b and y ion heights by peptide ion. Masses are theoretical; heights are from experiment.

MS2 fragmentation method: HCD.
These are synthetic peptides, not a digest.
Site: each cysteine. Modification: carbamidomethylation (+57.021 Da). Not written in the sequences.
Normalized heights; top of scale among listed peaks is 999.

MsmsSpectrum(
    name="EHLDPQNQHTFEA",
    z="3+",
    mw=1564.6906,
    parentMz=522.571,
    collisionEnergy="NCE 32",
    mz_values=[219.098,248.114,267.109,360.669,380.193,417.691,495.220,536.246,550.249,592.273,600.773,604.273,674.307,720.331,738.829,834.374,846.374,962.433],
    intensity_values=[60,70,839,40,400,70,999,150,200,410,270,70,130,110,170,70,100,80],
    label=["y2","b4^2","b2","b6^2","b3","b7^2","b4","y9^2","b9^2","b5","b10^2","y5","b11^2","b6","b12^2","b7","y7","b8"]
)

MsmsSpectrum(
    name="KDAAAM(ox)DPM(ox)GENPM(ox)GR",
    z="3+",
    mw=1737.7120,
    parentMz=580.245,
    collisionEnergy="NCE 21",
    mz_values=[232.140,238.618,295.639,315.166,360.161,386.203,388.671,408.681,457.241,476.229,482.199,510.716,568.229,575.231,590.271,604.276,632.253,641.747,677.265,719.303,754.297,776.336,923.371,963.391,1020.424,1263.498],
    intensity_values=[41,102,41,20,20,61,61,82,61,347,204,999,122,550,306,82,265,41,82,632,20,265,20,61,20,41],
    label=["y2","y4^2","y5^2","b3","y6^2","b4","y7^2","b8^2","b5","y4","b9^2","y9^2","y10^2","b11^2","y5","b6","b12^2","y11^2","y12^2","b7","b14^2","y7","y8","b9","y9","b12"]
)

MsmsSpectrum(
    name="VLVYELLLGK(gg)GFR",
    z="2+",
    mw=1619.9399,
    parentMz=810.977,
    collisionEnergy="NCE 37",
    mz_values=[175.119,213.160,312.228,322.187,379.209,475.292,604.334,621.347,678.368,717.418,791.452,904.536,1000.608,1017.620,1146.663,1309.726,1408.795,1521.879],
    intensity_values=[130,949,200,40,150,20,110,120,999,60,829,769,20,709,539,799,270,20],
    label=["y1","b2","b3","y2","y3","b4","b5","y4","y5","b6","y6","y7","b9","y8","y9","y10","y11","y12"]
)

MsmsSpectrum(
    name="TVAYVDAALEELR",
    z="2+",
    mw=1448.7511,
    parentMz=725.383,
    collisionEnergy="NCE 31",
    mz_values=[175.119,201.123,272.160,288.203,435.224,546.288,659.372,730.409,801.446,916.473,1015.542,1178.605,1249.642],
    intensity_values=[110,689,639,130,210,130,170,320,350,999,769,420,759],
    label=["y1","b2","b3","y2","b4","y4","y5","y6","y7","y8","y9","y10","y11"]
)

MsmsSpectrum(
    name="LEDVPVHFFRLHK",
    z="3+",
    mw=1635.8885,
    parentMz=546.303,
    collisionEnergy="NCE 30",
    mz_values=[147.113,243.134,284.172,358.161,397.256,457.229,492.780,542.314,553.357,590.841,620.827,640.375,697.888,700.425,745.899,762.410,847.494,984.553,1083.621,1180.674],
    intensity_values=[80,310,40,230,20,20,250,40,30,999,10,340,739,80,10,519,150,100,30,50],
    label=["y1","b2","y2","b3","y3","b4","y7^2","y8^2","y4","y9^2","b10^2","y10^2","y11^2","y5","b12^2","y12^2","y6","y7","y8","y9"]
)

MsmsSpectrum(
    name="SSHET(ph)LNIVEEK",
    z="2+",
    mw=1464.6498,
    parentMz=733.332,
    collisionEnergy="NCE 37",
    mz_values=[147.113,276.155,312.130,405.198,441.173,504.266,617.350,731.393,735.271,844.477,849.314,962.398],
    intensity_values=[999,909,829,639,539,719,230,300,140,370,739,330],
    label=["y1","y2","b3","y3","b4","y4","y5","y6","b6","y7","b7","b8"]
)

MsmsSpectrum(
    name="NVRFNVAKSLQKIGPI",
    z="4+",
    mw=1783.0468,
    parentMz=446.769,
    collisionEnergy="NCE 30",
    mz_values=[132.102,214.119,229.155,286.176,316.169,370.220,385.248,399.260,492.316,517.288,519.307,524.319,527.355,527.835,551.658,557.342,577.369,631.331,634.390,655.414,707.924,768.498,855.530,983.625],
    intensity_values=[160,90,539,330,60,60,90,40,400,200,170,679,430,999,70,450,240,260,70,250,50,150,390,60],
    label=["y1","b2","y2","y3","b5^2","b3","y11^3","y4","y9^2","b4","b14^3","y14^3","y5","y10^2","b15^3","y15^3","y11^2","b5","y12^2","y6","y13^2","y7","y8","y9"]
)

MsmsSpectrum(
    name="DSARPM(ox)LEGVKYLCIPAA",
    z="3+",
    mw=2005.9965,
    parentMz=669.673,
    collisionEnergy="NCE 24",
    mz_values=[161.092,258.145,371.229,430.204,458.713,531.260,674.293,682.337,738.879,787.377,818.895,875.437,902.976,916.419,959.482,973.441,1072.509],
    intensity_values=[20,939,30,70,20,10,20,30,90,40,310,999,10,50,30,20,170],
    label=["y2","y3","y4","b4","b8^2","y5","b6","b12^2","b13^2","b7","b14^2","b15^2","y16^2","b8","b17^2","b9","b10"]
)

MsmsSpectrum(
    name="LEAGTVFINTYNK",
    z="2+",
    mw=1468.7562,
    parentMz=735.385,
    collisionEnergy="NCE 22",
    mz_values=[147.113,243.134,261.156,314.171,371.193,424.219,472.240,525.267,571.309,614.322,639.310,678.843,718.377,752.394,831.461,899.462,945.504,998.531,1046.552,1099.578,1156.600,1209.615,1227.637,1323.658,1356.679],
    intensity_values=[40,679,100,230,80,70,140,90,280,270,330,60,100,290,80,999,30,430,20,150,310,70,699,10,30],
    label=["y1","b2","y2","b3","b4","y3","b5","y4","b6","y11^2","y5","y12^2","b7","y6","b8","y7","b9","y8","b10","y9","y10","b11","y11","b12","y12"]
)

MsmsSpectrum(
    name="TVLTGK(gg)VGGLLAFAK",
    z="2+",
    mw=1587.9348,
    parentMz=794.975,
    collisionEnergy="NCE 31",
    mz_values=[147.113,201.123,218.150,314.207,365.218,415.255,436.255,472.277,549.340,559.340,587.851,612.869,638.375,662.424,686.403,694.917,714.414,719.445,744.451,776.466,813.483,875.535,1040.610,1117.673,1153.694,1174.694,1224.731,1275.742,1371.799,1388.826],
    intensity_values=[140,889,220,290,260,160,220,40,130,120,190,10,420,40,140,539,140,140,30,999,120,739,30,160,20,500,40,370,20,150],
    label=["y1","b2","y2","b3","y3","b4","y4","b5","y5","y10^2","y11^2","b12^2","y12^2","y6","b13^2","y13^2","b6","y7","y14^2","y8","b7","y9","b10","y10","b11","y11","b12","y12","b13","y13"]
)